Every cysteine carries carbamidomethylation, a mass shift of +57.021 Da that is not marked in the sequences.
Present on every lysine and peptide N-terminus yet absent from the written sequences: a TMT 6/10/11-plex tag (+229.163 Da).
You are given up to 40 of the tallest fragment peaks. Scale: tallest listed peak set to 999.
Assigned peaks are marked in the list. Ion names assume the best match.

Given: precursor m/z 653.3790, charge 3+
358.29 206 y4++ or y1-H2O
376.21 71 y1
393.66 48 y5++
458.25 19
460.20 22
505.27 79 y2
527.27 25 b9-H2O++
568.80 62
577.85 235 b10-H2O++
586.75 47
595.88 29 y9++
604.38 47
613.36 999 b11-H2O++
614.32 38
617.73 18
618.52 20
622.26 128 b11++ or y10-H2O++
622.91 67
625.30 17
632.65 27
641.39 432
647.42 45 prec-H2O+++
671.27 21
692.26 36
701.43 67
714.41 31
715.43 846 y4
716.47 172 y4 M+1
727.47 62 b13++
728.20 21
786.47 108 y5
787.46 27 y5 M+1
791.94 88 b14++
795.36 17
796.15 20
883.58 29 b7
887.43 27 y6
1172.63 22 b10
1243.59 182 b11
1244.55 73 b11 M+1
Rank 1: LGPISADSTTAPLEK
P(correct): 99%
Modified residues: only the fixed ones
Calculated monoisotopic mass: 1957.1138 Da
Explained intensity: 77%
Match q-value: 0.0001
Taxon: Homo sapiens

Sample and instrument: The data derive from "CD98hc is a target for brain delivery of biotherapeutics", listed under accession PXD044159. In terms of species, the sample is from Homo sapiens. The proteins underwent trypsin digestion. Instrument: Orbitrap Fusion; fragmentation: CID. Expect fragment mass errors of up to 0.5 m/z.